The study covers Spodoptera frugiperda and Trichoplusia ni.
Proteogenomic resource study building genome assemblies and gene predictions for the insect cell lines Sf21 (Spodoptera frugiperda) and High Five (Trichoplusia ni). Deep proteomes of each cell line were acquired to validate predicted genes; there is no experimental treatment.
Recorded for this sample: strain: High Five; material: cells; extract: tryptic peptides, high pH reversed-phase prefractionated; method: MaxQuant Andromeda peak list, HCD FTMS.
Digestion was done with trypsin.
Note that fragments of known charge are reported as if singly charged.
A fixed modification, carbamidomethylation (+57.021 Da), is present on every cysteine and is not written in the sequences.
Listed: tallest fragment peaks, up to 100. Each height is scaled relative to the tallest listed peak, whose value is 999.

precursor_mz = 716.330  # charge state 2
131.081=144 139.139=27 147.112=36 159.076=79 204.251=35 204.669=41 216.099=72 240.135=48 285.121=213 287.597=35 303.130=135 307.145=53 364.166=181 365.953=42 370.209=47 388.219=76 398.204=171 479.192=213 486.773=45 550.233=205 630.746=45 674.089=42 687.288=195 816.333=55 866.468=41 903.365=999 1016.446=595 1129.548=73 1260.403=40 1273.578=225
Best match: SAGSLISEHAN(deam)GCK [confident]
Modifications: deamidation on N11
Formula: C57H94N18O23S
Theoretical neutral mass: 1430.6460 Da
Backbone bonds with an ion: 12 of 13
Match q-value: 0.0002
Organism: Trichoplusia ni
Stretches of unproven order: S1-A2
Peak annotations:
a2	131.081
y1	147.112
b2	159.076
b3	216.099
b4-H2O	285.121
b4	303.130
y2	307.145
y3	364.166
b5-H2O	398.204
y4	479.192
y5	550.233
y6	687.288
y7	816.333
y8	903.365
y9	1016.446
y12	1273.578